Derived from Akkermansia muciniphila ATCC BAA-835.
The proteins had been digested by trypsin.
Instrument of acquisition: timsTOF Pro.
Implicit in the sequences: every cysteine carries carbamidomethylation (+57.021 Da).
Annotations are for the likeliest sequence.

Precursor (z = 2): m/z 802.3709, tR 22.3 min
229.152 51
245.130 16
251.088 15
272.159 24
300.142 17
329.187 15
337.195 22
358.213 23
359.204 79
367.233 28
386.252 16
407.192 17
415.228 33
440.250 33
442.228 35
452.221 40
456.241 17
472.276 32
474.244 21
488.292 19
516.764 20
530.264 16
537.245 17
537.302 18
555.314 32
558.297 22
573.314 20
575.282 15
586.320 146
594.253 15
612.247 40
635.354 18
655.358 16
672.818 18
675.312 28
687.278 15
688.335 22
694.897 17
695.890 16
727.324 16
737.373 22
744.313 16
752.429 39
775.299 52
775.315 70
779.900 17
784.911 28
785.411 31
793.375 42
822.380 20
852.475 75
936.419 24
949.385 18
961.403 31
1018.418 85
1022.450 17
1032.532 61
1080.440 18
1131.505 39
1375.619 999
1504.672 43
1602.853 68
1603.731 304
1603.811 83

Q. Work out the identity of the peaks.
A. 245.130 -> internal-PF | 358.213 -> internal-PFL | 452.221 -> y4+ | 586.320 -> b5+ | 612.247 -> y5+ | 744.313 -> y12-NH3++ | 775.315 -> y6+ | 793.375 -> prec-H2O++ | 961.403 -> y7+ | 1018.418 -> y8+ | 1131.505 -> y9+ | 1375.619 -> y11+ | 1504.672 -> y12+ | 1603.731 -> prec+

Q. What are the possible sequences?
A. VEPFLGWYCGYGR
Confidence in the match: very high, 99%

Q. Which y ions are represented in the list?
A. y4, y5, y6, y7, y8, y9, y11 and y12.

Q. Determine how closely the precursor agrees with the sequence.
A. Since the calculated m/z is 802.3717, the error works out to -1.1 ppm.

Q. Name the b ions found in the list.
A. b5.